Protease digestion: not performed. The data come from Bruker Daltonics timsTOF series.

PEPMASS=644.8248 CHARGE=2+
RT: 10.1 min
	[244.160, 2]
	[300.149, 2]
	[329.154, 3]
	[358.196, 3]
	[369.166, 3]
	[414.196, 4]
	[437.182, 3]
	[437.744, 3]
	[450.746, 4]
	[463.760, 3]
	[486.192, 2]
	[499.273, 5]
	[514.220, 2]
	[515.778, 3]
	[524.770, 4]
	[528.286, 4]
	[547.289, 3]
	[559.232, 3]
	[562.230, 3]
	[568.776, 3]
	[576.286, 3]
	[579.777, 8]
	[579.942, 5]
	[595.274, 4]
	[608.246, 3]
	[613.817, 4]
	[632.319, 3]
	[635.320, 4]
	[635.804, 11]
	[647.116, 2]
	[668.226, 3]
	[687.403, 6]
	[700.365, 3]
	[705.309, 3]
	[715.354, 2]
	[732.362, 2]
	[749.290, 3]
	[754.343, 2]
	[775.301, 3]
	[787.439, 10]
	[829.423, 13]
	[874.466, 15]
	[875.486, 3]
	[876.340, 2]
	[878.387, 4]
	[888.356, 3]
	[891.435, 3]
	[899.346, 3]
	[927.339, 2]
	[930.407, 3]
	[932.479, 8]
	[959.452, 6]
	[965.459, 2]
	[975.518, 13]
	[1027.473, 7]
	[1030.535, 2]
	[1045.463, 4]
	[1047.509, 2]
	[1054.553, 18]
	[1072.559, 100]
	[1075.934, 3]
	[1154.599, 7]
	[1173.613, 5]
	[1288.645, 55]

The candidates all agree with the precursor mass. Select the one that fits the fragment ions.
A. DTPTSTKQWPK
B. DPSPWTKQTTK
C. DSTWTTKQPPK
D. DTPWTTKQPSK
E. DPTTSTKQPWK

A.

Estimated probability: 99%
Peak annotations:
y2: 244.160
y6: 787.439
y7: 874.466
y7^2: 437.744
y8: 975.518
y9: 1072.559
y10: 1173.613
b9: 1045.463
y9-H2O: 1054.553
y9-NH3^2: 528.286
b9-H2O: 1027.473
p-H2O^2: 635.804
p: 1288.645
internal TPT: 300.149